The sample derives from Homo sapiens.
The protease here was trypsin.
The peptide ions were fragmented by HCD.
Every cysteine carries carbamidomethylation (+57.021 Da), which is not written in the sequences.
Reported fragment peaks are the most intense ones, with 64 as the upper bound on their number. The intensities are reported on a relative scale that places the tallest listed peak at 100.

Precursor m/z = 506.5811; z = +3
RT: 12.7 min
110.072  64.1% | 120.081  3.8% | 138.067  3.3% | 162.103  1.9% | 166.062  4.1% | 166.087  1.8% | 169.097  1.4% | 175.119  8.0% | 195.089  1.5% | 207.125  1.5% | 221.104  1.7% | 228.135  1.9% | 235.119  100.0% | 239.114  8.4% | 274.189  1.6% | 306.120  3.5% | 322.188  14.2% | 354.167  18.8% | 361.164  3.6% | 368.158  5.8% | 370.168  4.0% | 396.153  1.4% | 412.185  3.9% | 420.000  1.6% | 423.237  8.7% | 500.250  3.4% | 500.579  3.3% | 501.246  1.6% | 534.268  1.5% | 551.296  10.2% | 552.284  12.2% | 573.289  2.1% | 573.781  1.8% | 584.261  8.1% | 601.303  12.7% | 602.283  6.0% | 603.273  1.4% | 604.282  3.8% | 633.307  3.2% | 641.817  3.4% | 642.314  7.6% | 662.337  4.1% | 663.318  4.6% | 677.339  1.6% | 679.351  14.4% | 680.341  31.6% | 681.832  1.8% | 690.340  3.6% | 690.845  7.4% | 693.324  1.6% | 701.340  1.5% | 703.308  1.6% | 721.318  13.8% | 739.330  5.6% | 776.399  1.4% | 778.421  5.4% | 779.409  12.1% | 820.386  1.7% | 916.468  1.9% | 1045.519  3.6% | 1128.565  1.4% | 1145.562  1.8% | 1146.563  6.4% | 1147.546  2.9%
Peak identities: y1 175.119 | y2 322.188 | y3 423.237 | y4 551.296 | y5 680.341 | y6 779.409 | y7 916.468 | y8 1045.519 | y9 1146.563 | y9++ 573.781 | y10++ 642.314 | y11++ 690.845 | b2 235.119 | b6 739.330 | b6++ 370.168 | y4-NH3 534.268 | y5-H2O 662.337 | y5-NH3 663.318 | y9-H2O 1128.565 | y10-H2O++ 633.307 | y11-H2O++ 681.832 | b3-H2O 354.167 | b5-H2O 584.261 | b6-H2O 721.318 | b6-H2O++ 361.164 | b7-H2O 820.386 | a2 207.125 | prec-H2O+++ 500.579 | int(HT-H2O) 221.104 | int(HT) 239.114 | int(HTE) 368.158 | int(PHTEHV) 701.340 | imm(H) 110.072 | imm(F) 120.081
Interpretation: HPHTEHVQ[+0.9840]QTFR (confidence 0.55); else HPHTEHVQQ[+0.9840]TFR (confidence 0.45)
The site of the modification is ambiguous.
Source protein: Heat shock protein beta-7 (HSPB7, Q9UBY9) | Position in protein: 154-165 | Measured neutral mass: 1516.721 Da